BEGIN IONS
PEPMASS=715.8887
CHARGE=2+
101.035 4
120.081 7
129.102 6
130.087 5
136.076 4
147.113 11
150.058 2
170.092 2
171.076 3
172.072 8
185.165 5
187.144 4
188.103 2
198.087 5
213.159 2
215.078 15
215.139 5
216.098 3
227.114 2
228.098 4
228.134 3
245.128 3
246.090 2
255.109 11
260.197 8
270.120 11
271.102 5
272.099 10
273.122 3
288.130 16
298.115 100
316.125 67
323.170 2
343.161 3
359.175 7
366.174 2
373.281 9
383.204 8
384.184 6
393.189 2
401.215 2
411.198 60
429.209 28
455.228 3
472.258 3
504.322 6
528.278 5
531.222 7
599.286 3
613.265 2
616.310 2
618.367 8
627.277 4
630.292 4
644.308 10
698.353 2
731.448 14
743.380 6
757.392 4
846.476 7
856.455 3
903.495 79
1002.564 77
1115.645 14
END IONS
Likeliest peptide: [+43.0058]-GNTLVGDINMLLK, 90%
Elemental formula: C61H107N17O20S
Theoretical neutral mass: 1429.7599 Da
Bonds covered: 12 of 12
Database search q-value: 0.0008
Species: Nematostella vectensis
Neutral mass: 1429.763 Da
Peak labels: b3-H2O (298.115), y8 (903.495), y9 (1002.564), b3 (316.125), b4-H2O (411.198), b4 (429.209), a3 (288.130), b2 (215.078), y10 (1115.645), y6 (731.448), y1 (147.113), y3 (373.281), y2 (260.197), y5 (618.367), internal INM (359.175), y7 (846.476), y1-H2O (129.102), y4 (504.322), b5 (528.278), y1-NH3 (130.087), internal NT-H2O (198.087), internal TL (215.139), internal LV-CO (185.165), internal TL-CO (187.144), b1 (101.035), internal INML (472.258), internal NT (216.098), internal IN (228.134), internal DIN (343.161), internal NM (246.090), internal NT-CO (188.103), a4 (401.215), internal LV (213.159)

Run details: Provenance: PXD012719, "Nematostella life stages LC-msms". The sample was obtained from Nematostella vectensis. The enzyme used for digestion was trypsin. Spectra from Q Exactive. The peak lists were processed by MaxQuant, which moves fragments of known charge to their 1+ m/z.